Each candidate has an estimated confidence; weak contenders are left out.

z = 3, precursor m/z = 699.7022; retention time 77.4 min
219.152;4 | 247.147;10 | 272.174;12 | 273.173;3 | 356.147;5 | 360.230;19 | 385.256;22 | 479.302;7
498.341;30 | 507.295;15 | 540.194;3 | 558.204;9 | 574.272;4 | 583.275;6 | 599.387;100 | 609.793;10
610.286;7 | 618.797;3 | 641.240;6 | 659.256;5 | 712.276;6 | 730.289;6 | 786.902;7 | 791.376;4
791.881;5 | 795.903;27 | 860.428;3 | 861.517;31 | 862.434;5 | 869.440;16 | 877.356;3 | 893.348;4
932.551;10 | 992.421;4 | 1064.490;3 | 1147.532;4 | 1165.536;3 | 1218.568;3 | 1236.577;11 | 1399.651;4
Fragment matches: y2 +PR 272.174, y3 +I 385.256, y4 +L 498.341, y5 +T 599.387, y7 +YV 861.517, y8 +A 932.551, y14^2 795.903, y15^2 +F 869.440, b2 +VF 247.147, b3 +I 360.230, b4 +F 507.295, b7 +PEQ(deam) 862.434, b9 +SD 1064.490, b10 +T 1165.536, b11 +A 1236.577, b12 +Y 1399.651, y14-18^2 786.902, y15-18^2 860.428, b10-18 1147.532, b11-18 1218.568, a2 219.152, a4 479.302, PEQ(deam) internal 356.147, PEQ(deam)SD internal 558.204, PEQ(deam)SDT internal 659.256
Putative IDs:
  VFIFPEQ(deam)SDTAYVTLIPR (95%)
Modifications: deamidation on Q7 | Formula: C99H149N21O29 | Precursor mass error: +0.8 ppm | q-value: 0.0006 | Protein's organism: Bos taurus | Residues whose order the peaks leave open: V1-F2, P5-Q7, S8-D9, P17-R18

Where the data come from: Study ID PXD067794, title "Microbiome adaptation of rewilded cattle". organism=Bos taurus. The sample: material: feces; setting: rewilded free-ranging herd, forest and coastal foraging; extract: microbial cell protein, in-gel tryptic digest. Digestion was done with trypsin. MS instrument: timsTOF Pro.